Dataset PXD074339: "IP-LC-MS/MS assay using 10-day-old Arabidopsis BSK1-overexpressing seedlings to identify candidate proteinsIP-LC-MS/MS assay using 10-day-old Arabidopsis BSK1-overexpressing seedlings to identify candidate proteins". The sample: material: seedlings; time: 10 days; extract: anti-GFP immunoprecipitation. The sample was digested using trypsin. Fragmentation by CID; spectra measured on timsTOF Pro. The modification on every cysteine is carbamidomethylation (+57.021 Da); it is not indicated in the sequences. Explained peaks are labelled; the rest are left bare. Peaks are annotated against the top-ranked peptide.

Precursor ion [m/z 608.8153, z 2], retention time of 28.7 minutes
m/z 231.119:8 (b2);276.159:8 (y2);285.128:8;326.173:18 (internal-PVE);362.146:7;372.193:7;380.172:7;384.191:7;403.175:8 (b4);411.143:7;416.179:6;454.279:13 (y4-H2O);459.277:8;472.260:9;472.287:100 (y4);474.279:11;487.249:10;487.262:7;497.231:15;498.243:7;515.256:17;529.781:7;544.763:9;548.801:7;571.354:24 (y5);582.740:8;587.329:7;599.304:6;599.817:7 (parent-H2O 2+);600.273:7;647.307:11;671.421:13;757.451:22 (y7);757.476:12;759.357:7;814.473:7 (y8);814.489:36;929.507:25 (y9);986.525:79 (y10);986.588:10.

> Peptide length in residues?
The peptide has 12 residues.

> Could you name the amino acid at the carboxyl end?
K, that is, lysine.

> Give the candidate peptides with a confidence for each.
MVGDGSVVPVEK [99%]

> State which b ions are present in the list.
b2 and b4.

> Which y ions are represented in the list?
y2, y4, y5, y7, y8, y9 and y10.

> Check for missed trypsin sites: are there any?
No missed sites.